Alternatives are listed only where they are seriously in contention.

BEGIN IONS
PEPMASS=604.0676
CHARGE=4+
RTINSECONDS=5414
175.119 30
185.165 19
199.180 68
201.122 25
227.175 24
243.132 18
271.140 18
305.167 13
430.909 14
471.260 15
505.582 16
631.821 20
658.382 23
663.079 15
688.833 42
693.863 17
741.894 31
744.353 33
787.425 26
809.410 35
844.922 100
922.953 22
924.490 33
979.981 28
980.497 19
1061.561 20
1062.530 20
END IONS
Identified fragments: y1 (175.119); y6 (658.382); y7 (787.425); y8 (924.490); y9 (1061.561); y12 2+ (688.833); y14 2+ (809.410); y15 2+ (844.922); y17 2+ (922.953); y18 2+ (979.981); b2 (227.175); y4-NH3 (471.260); y13-NH3 2+ (744.353); a2 (199.180); int(LE) (243.132); int(VNG) (271.140)
ID: LLEVNGVALQDAEHHEAVEALR (prob. 0.99)
Mods: none
Formula: C104H169N31O35
Error: +0.6 ppm
Explained intensity: 72%
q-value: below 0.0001
From protein: Protein scribble homolog (Scrib, Q80U72)
Residues: 766-787
Protein's organism: Mus musculus
Measured neutral mass: 2412.241 Da
Order taken from the database: E3-V4, G6-V7, L9-Q10, D11-E13, A17-L21

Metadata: Sample source (organism): Mus musculus. Proteolysis: trypsin. MS/MS on Orbitrap Exploris 480, fragmentation by HCD.